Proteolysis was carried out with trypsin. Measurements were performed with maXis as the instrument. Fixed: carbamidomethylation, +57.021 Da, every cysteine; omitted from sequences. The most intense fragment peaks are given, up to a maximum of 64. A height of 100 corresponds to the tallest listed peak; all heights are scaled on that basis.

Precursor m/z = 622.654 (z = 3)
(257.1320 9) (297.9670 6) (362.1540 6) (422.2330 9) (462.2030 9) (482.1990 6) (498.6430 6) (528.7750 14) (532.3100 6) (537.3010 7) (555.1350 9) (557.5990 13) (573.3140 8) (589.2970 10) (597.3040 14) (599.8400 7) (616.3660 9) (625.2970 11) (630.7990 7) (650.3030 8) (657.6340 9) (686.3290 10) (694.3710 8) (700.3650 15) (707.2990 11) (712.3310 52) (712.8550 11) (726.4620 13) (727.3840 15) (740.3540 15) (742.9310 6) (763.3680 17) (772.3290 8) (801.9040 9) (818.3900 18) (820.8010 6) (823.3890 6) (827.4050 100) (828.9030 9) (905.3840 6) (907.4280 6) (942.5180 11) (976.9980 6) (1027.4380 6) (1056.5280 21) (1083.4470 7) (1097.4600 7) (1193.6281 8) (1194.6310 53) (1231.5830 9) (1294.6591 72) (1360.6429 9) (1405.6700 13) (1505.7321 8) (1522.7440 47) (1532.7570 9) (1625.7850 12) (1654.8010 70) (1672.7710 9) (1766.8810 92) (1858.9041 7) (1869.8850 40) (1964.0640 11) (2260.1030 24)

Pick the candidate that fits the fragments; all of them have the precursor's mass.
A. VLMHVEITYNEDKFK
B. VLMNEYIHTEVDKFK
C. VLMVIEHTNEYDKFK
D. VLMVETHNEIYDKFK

Choice D (VLMVETHNEIYDKFK). Count the b and y ions that match: 4 for A, 4 for B, 5 for C and 9 for D.

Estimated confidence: 99%
Peaks accounted for:
m/z 537.3010: y4+
m/z 700.3650: y5+ +Y
m/z 1056.5280: y8+ +NEI
m/z 528.7750: y8++
m/z 597.3040: y9++ +H
m/z 1294.6591: y10+ +T
m/z 1522.7440: y12+ +VE
m/z 827.4050: y13++ +M
m/z 1766.8810: y14+ +L
m/z 1405.6700: y11-H2O+
m/z 1505.7321: y12-NH3+
m/z 818.3900: y13-H2O++
m/z 907.4280: b8-NH3+
m/z 482.1990: internal-ETHN